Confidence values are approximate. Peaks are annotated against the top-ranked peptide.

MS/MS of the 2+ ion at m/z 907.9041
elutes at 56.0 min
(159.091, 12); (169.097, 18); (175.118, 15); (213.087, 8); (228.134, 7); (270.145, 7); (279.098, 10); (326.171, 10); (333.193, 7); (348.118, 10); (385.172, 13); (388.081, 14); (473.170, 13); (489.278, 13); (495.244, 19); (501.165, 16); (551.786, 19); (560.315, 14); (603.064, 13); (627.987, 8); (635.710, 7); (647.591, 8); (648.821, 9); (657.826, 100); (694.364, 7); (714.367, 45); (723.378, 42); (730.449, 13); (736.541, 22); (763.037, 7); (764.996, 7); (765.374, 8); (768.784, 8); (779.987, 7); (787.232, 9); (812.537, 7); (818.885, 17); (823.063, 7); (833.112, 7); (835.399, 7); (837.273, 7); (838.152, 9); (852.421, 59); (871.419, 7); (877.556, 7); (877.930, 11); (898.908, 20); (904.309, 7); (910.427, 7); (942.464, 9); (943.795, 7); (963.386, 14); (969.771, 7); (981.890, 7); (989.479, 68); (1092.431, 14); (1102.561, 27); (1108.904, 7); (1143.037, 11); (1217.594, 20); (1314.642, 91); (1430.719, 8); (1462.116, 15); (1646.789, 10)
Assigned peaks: y1 +R 175.118, y4 +SIN 489.278, y5 +A 560.315, y6 +Y 723.378, y7 +E 852.421, y8 +H 989.479, y8++ 495.244, y9 +L 1102.561, y9++ 551.786, y10 +D 1217.594, y11 +P 1314.642, y11++ 657.826, y12++ +L 714.367, b3 +C[+39.9949]ED 388.081, b4 +L 501.165, b8 963.386, b9 +E 1092.431, y7-NH3 835.399, y11-H2O++ 648.821, a4 473.170, int. PD 213.087, int. IN 228.134, int. DLP 326.171
Possible sequences: {"C[+39.9949]EDLPDLHEYASINR": "favoured, 70%"}

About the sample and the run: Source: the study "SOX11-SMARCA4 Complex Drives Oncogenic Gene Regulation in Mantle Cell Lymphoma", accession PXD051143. The material is from Homo sapiens. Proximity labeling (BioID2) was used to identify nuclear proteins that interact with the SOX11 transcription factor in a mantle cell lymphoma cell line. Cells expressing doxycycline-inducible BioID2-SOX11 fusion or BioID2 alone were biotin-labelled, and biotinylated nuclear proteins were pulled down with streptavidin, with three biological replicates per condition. Sample conditions: strain: JVM2; material: nuclear protein extract; genotype: BioID2-SOX11 fusion; treatment: doxycycline 0.1 ug/mL and biotin 50 uM; time: 24 h; extract: streptavidin pull-down of biotinylated proteins. Protein digestion was performed with trypsin. Spectra were acquired by HCD fragmentation; the instrument was Orbitrap Fusion Lumos.